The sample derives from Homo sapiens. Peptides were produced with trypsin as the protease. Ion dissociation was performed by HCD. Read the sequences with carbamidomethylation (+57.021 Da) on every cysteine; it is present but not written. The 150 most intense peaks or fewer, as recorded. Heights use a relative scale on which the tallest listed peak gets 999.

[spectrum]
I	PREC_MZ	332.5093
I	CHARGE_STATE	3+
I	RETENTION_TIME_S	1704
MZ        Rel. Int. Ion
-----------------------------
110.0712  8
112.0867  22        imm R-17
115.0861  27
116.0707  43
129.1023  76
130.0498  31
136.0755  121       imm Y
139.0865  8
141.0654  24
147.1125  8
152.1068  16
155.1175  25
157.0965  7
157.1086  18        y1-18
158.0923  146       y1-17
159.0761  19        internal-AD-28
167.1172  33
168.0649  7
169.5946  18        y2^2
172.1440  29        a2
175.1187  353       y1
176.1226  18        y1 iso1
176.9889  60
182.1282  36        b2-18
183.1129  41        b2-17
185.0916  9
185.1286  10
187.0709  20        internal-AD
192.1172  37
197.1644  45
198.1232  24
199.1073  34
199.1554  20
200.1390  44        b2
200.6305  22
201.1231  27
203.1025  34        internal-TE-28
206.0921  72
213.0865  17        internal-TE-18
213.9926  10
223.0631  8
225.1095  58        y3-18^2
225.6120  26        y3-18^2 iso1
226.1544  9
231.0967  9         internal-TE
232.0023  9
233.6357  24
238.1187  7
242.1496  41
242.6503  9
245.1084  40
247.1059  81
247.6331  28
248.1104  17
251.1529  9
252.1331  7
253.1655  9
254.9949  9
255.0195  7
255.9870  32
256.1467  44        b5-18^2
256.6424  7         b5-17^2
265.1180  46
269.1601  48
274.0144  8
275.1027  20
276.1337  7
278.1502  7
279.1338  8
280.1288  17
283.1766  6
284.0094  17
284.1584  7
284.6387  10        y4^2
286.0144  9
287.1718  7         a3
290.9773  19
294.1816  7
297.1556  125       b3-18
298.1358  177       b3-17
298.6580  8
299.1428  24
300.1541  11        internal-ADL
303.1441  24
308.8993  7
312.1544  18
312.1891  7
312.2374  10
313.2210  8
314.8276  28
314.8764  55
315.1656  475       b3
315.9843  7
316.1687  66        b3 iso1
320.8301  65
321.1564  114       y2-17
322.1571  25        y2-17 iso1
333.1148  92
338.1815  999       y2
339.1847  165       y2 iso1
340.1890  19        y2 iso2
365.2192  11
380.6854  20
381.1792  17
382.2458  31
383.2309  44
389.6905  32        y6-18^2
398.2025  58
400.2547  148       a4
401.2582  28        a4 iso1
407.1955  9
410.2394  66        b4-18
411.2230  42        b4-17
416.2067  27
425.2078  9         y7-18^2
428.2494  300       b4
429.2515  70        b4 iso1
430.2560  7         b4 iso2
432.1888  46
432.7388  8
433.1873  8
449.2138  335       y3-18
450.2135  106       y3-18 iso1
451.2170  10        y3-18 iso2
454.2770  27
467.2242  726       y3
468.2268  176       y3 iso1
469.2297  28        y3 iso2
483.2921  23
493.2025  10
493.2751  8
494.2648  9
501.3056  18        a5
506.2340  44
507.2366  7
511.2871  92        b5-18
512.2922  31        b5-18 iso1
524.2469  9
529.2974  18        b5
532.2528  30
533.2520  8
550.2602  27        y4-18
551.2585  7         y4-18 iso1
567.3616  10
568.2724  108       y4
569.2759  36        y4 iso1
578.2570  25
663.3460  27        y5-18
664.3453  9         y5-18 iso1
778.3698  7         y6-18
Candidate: KADLTEYR, probability 0.99
PTMs: none | Molecular formula: C43H70N12O15 | Calculated monoisotopic mass: 994.5084 Da | Intensity explained: 73% | Source protein: Chondroitin sulfate N-acetylgalactosaminyltransferase 2 (CSGALNACT2, Q8N6G5) | Location: 239-246